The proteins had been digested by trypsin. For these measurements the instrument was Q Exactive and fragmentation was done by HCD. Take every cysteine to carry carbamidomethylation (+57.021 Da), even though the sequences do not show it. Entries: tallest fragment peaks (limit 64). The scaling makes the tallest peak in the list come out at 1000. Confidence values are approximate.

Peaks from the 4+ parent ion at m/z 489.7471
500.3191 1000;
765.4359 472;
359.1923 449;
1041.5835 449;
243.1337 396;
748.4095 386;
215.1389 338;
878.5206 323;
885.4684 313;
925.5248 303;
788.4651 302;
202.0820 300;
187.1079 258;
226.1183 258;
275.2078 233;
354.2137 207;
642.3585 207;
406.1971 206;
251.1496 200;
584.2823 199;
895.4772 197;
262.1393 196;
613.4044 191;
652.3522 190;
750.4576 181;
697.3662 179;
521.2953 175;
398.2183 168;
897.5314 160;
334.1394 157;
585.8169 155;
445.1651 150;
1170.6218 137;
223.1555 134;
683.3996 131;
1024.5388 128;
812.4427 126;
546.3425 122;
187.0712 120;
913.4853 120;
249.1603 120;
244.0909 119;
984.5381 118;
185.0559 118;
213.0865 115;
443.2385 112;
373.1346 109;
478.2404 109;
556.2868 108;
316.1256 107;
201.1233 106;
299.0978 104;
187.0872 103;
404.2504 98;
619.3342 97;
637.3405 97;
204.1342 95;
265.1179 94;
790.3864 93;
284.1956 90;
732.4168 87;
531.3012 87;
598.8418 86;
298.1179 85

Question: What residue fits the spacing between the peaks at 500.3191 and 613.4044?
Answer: The peaks are 113.0853 apart, matching leucine or isoleucine (L/I) with residue mass 113.0841.

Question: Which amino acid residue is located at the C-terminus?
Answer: Residue: lysine (K).

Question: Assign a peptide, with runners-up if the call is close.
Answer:
1) SNNEEWGEFLHIPQKK - very high, 99%

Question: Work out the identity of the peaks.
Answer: 185.0559 (b2-NH3), 202.0820 (b2), 275.2078 (y2), 298.1179 (b3-H2O), 299.0978 (b3-NH3), 316.1256 (b3), 334.1394 (internal GEF), 354.2137 (internal PQK), 373.1346 (internal NEE), 398.2183 (internal FLH), 445.1651 (b4), 500.3191 (y4), 598.8418 (y10++), 613.4044 (y5), 750.4576 (y6)

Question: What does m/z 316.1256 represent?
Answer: m/z 316.1256 is b3: the first 3 residues (SNN), charge 1+.